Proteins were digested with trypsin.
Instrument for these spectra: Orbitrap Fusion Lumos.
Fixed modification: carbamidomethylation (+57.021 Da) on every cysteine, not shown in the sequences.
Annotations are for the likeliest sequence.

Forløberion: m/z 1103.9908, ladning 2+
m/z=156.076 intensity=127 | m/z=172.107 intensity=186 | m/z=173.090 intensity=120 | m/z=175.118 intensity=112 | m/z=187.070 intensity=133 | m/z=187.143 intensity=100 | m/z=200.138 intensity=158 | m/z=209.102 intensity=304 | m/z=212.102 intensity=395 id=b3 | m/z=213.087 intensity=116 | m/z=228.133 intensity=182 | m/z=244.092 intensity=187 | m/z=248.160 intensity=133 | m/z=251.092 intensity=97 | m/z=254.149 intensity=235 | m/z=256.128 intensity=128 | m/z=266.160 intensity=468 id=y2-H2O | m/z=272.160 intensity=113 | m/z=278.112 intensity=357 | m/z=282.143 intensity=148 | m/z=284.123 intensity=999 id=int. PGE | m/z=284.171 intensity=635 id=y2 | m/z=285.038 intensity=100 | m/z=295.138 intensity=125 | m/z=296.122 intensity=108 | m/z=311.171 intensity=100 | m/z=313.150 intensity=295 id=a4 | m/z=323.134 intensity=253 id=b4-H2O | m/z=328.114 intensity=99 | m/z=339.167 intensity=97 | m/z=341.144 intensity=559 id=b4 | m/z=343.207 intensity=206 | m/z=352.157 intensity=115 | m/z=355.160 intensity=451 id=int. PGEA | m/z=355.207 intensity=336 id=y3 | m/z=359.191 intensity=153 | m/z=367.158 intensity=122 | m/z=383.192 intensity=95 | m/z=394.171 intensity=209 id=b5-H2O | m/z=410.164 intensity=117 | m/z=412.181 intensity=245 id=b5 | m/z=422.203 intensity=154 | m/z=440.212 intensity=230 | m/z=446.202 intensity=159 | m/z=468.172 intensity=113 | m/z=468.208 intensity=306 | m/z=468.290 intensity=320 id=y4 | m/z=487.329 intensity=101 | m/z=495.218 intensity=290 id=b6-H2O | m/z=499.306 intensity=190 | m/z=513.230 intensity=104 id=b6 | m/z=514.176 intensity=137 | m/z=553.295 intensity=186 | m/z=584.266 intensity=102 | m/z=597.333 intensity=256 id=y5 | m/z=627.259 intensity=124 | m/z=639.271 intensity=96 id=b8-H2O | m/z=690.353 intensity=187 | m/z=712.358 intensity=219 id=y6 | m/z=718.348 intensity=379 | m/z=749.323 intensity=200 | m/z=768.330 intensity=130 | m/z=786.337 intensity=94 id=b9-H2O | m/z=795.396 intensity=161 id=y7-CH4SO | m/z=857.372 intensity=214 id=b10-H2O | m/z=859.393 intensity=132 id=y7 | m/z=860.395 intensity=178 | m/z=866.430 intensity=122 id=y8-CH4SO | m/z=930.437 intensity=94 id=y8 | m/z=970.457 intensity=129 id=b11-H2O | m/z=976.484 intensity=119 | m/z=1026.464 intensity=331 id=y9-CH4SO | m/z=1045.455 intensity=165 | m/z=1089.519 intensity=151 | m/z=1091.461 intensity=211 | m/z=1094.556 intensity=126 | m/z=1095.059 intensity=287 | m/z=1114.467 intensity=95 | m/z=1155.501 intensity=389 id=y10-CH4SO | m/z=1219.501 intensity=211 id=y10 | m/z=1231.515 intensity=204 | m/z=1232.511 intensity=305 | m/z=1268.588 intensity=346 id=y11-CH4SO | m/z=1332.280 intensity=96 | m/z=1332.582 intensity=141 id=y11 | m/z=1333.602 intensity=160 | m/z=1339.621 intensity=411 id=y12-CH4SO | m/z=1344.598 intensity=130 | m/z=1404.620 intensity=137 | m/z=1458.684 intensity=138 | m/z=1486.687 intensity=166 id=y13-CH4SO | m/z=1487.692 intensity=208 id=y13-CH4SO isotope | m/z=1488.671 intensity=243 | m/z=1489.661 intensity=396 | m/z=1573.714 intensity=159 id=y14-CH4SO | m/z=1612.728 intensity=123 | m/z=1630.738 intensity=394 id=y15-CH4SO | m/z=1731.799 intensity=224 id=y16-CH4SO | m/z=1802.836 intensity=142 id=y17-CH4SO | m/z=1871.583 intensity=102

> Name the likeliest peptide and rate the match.
GPGEATGSFALECAM[Oxidation]DELAHK (fairly high)

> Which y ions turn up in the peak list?
y2, y3, y4, y5, y6, y7, y8, y10 and y11.

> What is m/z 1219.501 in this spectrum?
Identity of m/z 1219.501: y10 - the last 10 residues (ECAMDELAHK), charge 1+.

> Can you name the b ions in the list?
b3, b4, b5 and b6.